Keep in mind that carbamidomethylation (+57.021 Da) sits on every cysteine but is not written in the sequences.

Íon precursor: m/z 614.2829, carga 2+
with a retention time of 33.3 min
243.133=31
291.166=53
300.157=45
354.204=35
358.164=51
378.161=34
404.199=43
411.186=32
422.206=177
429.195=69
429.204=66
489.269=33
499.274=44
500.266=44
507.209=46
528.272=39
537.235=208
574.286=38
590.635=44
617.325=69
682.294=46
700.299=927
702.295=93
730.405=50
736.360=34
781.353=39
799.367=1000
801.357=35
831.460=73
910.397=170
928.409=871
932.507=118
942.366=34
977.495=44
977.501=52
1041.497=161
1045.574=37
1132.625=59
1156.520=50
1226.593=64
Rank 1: ADIEVYDMSGK, probability 99%
PTMs: none
Calculated monoisotopic mass: 1226.5489 Da
Mass error: +1.9 ppm
Cleavages seen: 8 of 10
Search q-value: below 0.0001
Neutral mass: 1226.551 Da
Assigned peaks:
- 291.17: y3
- 422.21: y4
- 537.24: y5
- 700.30: y6
- 799.37: y7
- 928.41: y8
- 1041.50: y9
- 1156.52: y10
- 300.16: b3
- 429.20: b4
- 528.27: b5
- 404.20: y4-18
- 682.29: y6-18
- 781.35: y7-18
- 910.40: y8-18
- 411.19: b4-18
- 243.13: internal-IE
- 358.16: internal-DIE
- 507.21: internal-EVYD

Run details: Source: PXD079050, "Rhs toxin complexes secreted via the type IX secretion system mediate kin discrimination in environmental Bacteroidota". This sample is of Chryseobacterium nematophagum origin. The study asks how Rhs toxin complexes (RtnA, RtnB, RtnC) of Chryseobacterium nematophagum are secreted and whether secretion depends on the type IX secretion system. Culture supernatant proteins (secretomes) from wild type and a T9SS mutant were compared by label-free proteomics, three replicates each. Conditions of this sample: material: culture supernatant (secreted proteins); genotype: wild type; time: overnight culture; extract: TCA precipitation. Protease for the digest: trypsin. Acquired on timsTOF HT.